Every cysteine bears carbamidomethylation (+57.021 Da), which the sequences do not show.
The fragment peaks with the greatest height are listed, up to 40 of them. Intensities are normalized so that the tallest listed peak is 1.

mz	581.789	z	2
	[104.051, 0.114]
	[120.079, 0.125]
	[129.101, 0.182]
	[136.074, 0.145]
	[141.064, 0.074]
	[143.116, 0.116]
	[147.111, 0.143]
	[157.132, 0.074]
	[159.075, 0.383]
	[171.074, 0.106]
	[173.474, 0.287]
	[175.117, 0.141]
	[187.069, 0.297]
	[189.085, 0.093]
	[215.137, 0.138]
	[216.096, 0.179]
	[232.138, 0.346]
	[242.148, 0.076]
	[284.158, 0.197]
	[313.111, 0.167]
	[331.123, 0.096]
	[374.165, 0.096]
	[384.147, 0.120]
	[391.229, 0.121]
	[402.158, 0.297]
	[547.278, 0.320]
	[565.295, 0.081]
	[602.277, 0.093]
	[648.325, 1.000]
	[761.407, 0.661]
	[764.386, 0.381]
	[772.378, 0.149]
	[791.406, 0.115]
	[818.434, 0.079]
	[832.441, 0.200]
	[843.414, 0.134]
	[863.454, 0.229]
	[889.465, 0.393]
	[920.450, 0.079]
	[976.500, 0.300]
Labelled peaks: {"y6": 648.33, "y7": 761.41, "y9": 889.47, "a2": 159.08, "y2": 232.14, "y5": 547.28, "y10": 976.50, "b2": 187.07, "b5": 402.16, "y8": 832.44, "internal ASG": 216.10, "b4-18": 313.11, "y1": 175.12, "internal IT": 215.14, "b5-18": 384.15, "internal TS-18": 171.07, "b4": 331.12, "a5": 374.17, "internal TS": 189.09, "internal GAI": 242.15}
Matches:
* DASGAITSLDGR [0.99]
Modified residues: none; Calculated monoisotopic mass: 1161.5626 Da; Share of listed intensity explained: 65%; Backbone bonds with an ion: 8 of 11; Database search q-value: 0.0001

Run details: The material is from Labeo rohita. SDS lysis, FASP trypsin digestion, C18 tip cleanup; 1 ug peptides on Easy-nLC 1200 with Orbitrap Fusion, 120 min gradient, DDA, label-free quantification. Sample conditions: material: intestine tissue; treatment: vehicle (PBS injection); time: 48 hours post infection. Digestion enzyme: trypsin. The instrument was Orbitrap Fusion, and the fragmentation method was HCD.